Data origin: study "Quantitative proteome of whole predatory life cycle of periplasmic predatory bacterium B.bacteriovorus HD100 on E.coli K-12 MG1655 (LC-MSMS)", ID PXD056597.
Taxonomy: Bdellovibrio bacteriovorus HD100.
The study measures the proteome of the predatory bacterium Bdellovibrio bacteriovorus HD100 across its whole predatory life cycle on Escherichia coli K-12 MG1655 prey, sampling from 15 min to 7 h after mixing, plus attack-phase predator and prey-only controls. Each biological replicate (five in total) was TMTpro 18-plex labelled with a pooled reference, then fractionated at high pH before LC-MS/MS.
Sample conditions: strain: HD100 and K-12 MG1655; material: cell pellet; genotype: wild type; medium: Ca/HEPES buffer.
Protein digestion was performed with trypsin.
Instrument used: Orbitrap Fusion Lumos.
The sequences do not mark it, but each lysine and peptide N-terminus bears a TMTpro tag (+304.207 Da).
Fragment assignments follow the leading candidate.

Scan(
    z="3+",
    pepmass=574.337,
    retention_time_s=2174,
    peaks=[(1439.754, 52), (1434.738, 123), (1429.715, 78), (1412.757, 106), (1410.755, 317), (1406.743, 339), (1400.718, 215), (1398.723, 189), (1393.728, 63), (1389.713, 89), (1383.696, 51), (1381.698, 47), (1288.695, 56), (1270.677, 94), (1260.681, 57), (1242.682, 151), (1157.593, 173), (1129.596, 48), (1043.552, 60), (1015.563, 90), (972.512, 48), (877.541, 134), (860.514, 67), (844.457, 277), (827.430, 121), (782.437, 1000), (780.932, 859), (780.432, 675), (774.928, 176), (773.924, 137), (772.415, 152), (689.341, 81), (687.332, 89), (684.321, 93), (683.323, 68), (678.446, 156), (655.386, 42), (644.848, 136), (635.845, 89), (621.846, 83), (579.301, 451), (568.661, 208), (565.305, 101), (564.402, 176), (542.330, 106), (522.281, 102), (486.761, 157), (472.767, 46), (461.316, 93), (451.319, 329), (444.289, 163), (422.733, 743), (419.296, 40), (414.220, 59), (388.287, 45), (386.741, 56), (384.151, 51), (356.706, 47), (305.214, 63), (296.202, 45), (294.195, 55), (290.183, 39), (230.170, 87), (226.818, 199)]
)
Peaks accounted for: y(1) +K at 451.32, y(2) +L at 564.40, y(3) +N at 678.45, y(5) +QA at 877.54, y(9) at 1260.68, b(1) +R at 461.32, b(5) at 844.46, b(5)^2 at 422.73, b(6) +Q at 972.51, b(6)^2 at 486.76, b(7) +A at 1043.55, b(7)^2 at 522.28, b(8) +N at 1157.59, b(8)^2 at 579.30, b(9) +L at 1270.68, b(9)^2 at 635.85, y(5)-NH3 at 860.51, y(9)-H2O at 1242.68, y(9)-H2O^2 at 621.85, b(3)-NH3 at 655.39, b(4)-NH3^2 at 356.71, b(5)-NH3 at 827.43, b(5)-NH3^2 at 414.22, a(7) at 1015.56, a(8) at 1129.60, precursor-NH3^3 at 568.66, int. PNGD at 384.15, cleaved tag at 305.21
Matches:
1) RPNGDQANLK - high
PTMs: only the fixed ones; Molecular formula: C61[13C]14H127N19[15N]4O22; Monoisotopic mass: 1719.9877 Da; Cleavages seen: 6 of 9; Protein: Dihydrolipoyl dehydrogenase (pdhD, Q6MPR7); Neutral mass: 1719.989 Da